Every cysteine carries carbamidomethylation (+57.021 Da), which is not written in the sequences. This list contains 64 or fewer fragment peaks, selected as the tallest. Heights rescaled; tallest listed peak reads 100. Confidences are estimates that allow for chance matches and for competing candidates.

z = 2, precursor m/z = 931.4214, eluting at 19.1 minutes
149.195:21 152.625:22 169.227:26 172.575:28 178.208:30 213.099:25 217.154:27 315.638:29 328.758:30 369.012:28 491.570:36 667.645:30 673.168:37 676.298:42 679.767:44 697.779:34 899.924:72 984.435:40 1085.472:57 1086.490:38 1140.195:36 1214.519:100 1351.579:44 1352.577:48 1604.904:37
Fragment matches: 984.435 -> y_9, 1085.472 -> y_10 +T, 1214.519 -> y_11 +E, 1351.579 -> y_12 +H, 676.298 -> y_12(2+), 1352.577 -> y_12 iso1
Putative peptide: IIM[+15.9949]HHETSGSATNYER - 90%
PTMs: oxidation on M3
Theoretical neutral mass: 1860.8425 Da
Precursor error: -7.6 ppm
Intensity explained: 34%
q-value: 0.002
Residues the ladder does not order: I1-H4, S8-R16

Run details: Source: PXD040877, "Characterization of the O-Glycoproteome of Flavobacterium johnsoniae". This one is from Flavobacterium johnsoniae UW101. The sample: strain: UW101; material: soluble fraction; extract: SDS-PAGE gel bands, trypsin digest. Digestion protease: trypsin. Spectrometer: Orbitrap Fusion Lumos.